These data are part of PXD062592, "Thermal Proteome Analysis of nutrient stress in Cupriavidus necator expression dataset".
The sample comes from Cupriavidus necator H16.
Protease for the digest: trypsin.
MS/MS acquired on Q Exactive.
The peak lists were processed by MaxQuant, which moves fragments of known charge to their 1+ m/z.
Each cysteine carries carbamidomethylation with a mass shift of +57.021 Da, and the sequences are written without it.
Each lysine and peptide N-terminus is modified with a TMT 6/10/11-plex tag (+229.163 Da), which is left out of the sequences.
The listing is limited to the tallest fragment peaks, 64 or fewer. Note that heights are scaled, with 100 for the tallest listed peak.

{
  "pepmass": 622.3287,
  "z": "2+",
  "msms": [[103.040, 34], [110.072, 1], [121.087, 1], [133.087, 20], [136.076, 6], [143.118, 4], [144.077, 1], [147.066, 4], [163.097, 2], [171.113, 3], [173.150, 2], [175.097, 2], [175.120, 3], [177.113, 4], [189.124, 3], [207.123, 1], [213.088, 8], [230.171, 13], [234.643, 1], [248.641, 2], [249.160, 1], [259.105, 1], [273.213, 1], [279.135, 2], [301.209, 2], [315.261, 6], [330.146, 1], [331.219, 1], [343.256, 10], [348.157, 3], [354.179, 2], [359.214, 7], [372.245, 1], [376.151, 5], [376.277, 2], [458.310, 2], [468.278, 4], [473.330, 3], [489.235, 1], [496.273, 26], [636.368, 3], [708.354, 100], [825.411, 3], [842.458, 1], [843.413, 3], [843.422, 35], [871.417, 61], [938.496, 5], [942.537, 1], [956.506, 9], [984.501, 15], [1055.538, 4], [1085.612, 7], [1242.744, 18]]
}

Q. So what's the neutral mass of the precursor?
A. 1242.643 Da; that is (m/z − 1.00728) times 2.

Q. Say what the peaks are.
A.
  189.124 y2 +VA
  359.214 b1 +E
  496.273 b2 +H
  708.354 b4 +PD
  871.417 b5 +Y
  984.501 b6 +L
  1055.538 b7 +A
  171.113 y2-H2O
  331.219 a1
  468.278 a2
  843.422 a5
  956.506 a6
  213.088 int. PD
  376.151 int. PDY
  489.235 int. PDYL
  110.072 imm. H
  136.076 imm. Y
  230.171 tag ion

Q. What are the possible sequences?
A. EHPDYLAVA
Match confidence: very high, 99%

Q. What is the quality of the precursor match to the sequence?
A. Error in ppm: -1.5 (calculated m/z 622.3296).

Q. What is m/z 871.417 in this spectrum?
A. That's b5 at m/z 871.417, in other words the first 5 residues (EHPDY), charge 1+.

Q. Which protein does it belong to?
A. ABC-type transporter, periplasmic component: NitT family (H16_A0359, Q0KER1), residues 376 to 384.